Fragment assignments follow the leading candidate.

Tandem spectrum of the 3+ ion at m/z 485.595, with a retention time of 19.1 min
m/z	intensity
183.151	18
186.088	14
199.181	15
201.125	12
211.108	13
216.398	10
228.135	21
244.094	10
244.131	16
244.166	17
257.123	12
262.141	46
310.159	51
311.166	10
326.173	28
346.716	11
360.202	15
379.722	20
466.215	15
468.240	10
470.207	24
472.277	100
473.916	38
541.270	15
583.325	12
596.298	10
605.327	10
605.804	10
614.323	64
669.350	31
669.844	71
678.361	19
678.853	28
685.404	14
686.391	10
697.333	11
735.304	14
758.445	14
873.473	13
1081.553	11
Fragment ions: y2 +DK = 262.14, y4 +PL = 472.28, y7 +SAK = 758.45, y7 2+ = 379.72, y8 +D = 873.47, y9 2+ +K(bio) = 614.32, y10 2+ +Q = 678.36, b2 +VQ = 228.14, b4 +K(bio)D = 697.33, y2-H2O = 244.13, y9-H2O 2+ = 605.33, y9-NH3 2+ = 605.80, y10-H2O 2+ = 669.35, y10-NH3 2+ = 669.84, b2-NH3 = 211.11, int(PLD) = 326.17, int(K(bio)D) = 470.21
Ranking:
  VQK(bio)DSAKPLDK	90%
Intensity explained: 58%; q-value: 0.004

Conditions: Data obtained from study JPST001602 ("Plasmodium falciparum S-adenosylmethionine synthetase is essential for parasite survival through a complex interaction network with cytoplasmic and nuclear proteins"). Recorded for this sample: organism: Plasmodium falciparum; strain: NF54; extract: streptavidin pull-down of biotinylated proteins; method: nanoLC-MS/MS Orbitrap Exploris 480 DDA positive mode. Proteins were digested with trypsin. Fragmentation | HCD.